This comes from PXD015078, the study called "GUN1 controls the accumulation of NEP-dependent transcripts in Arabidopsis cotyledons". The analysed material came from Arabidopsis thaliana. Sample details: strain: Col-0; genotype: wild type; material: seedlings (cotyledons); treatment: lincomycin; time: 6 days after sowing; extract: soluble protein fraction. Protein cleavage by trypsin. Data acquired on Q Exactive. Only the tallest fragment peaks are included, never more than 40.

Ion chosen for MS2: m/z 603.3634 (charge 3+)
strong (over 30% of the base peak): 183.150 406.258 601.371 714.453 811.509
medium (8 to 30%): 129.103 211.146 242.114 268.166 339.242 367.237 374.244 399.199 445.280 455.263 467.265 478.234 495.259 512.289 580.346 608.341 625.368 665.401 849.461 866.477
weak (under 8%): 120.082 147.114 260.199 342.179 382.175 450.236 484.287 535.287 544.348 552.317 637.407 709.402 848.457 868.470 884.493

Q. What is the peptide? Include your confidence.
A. LGNNLLTGTIPLGVANLK (secure, 99%)

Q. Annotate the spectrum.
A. 811.51 y8, 601.37 y6, 406.26 y8^2, 714.45 y7, 183.15 internal IP-CO, 866.48 b9-H2O, 445.28 y4, 512.29 b5, 268.17 internal PLG, 374.24 y3, 211.15 internal IP, 495.26 b5-NH3, 608.34 b6-NH3, 625.37 b6, 129.10 y1-H2O, 367.24 internal PLGV, 455.26 internal NNLL, 399.20 b4, 342.18 internal NNL, 709.40 b7-NH3, 147.11 y1, 382.18 b4-NH3, 544.35 y5, 552.32 internal PLGVAN, 260.20 y2, 884.49 b9

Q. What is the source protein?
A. Leucine-rich repeat-containing N-terminal plant-type domain-containing protein (C24_LOCUS3299, A0A5S9WLJ4), residues 236 to 253; it is shared, with other genes numbering 4.

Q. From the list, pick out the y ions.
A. y1, y2, y3, y4, y5, y6, y7 and y8.

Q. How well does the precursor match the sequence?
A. Using the theoretical m/z of 603.3595, one obtains an error of +6.4 ppm.